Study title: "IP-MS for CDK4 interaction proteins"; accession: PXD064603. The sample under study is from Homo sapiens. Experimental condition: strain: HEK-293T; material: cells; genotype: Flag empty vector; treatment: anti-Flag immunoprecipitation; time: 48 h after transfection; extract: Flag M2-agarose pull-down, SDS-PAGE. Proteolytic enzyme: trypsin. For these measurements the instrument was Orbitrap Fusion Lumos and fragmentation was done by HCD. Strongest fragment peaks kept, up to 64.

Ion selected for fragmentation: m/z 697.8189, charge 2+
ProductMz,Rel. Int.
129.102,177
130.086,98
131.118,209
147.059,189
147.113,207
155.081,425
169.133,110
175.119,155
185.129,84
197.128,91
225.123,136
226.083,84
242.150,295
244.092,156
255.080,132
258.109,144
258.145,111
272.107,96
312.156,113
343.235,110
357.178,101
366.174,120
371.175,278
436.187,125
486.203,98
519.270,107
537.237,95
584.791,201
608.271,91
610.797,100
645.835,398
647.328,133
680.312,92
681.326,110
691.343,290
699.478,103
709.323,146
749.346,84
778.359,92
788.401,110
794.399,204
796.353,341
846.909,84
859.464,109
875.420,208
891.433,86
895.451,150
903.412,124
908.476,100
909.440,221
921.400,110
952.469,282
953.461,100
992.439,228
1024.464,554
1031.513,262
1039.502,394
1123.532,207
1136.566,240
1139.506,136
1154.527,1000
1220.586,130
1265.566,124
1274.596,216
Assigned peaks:
129.10	y1-H2O
130.09	y1-NH3
147.06	a1
147.11	y1
258.15	y2-H2O
272.11	b2
312.16	internal-PVD
371.18	b3
436.19	y3
486.20	b4
537.24	y4
608.27	y5
610.80	y11++
709.32	y6
796.35	y7
891.43	y8-H2O
909.44	y8
1024.46	y9
1123.53	y10
1220.59	y11
Best match: C[Propionamide]PVDLSTATC[Carbamidomethyl]EK
Conf.: fairly confident
Monoisotopic mass: 1393.6218 Da | Share of listed intensity explained: 30% | Bond coverage: 10 of 11 | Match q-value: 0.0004 | Source protein: Integrin alpha-2 (ITGA2, P17301) | Order not fixed by the main ion series: C10-E11